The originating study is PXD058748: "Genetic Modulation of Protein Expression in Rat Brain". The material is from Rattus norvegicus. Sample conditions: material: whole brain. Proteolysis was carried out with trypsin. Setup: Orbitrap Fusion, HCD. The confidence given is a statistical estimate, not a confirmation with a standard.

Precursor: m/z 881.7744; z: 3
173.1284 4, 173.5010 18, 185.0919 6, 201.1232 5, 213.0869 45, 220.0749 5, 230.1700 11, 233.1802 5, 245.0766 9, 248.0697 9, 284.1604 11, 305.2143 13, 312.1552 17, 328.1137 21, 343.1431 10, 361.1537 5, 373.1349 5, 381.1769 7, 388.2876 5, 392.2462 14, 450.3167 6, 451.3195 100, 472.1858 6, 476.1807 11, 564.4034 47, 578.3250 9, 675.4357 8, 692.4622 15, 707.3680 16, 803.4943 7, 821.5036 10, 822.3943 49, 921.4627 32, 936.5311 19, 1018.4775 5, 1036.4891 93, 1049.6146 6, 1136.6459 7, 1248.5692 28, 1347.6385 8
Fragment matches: 451.32 = y1, 1036.49 = b6, 822.39 = b4, 564.40 = y2, 213.09 = internal DP, 921.46 = b5, 1248.57 = b8, 328.11 = internal DPD, 936.53 = y5, 312.16 = internal VDP, 707.37 = b3, 692.46 = y3, 392.25 = b1, 305.21 = tag ion, 476.18 = internal C[Carbamidomethyl]SLD, 821.50 = y4, 343.14 = internal C[Carbamidomethyl]SL-H2O, 245.08 = internal ED, 248.07 = internal C[Carbamidomethyl]S, 578.33 = b2, 675.44 = y3-NH3, 1347.64 = b9, 803.49 = y4-H2O, 1136.65 = y7, 1049.61 = y6, 185.09 = internal DP-CO, 472.19 = internal PDVC[Carbamidomethyl], 201.12 = internal SL, 1018.48 = b6-H2O, 373.13 = internal DEQ, 361.15 = internal C[Carbamidomethyl]SL, 220.07 = internal C[Carbamidomethyl]S-CO, 173.13 = internal SL-CO
First choice: [TMTpro]-SWEDVDPDVC[Carbamidomethyl]SLDEQLK[TMTpro]
Estimated confidence: very high
PTMs: a TMTpro tag on the N-terminus, carbamidomethylation on C10 and a TMTpro tag on K17; Explained intensity: 91%; Cleavages seen: 15 of 16; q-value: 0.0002; Precursor neutral mass: 2642.301 Da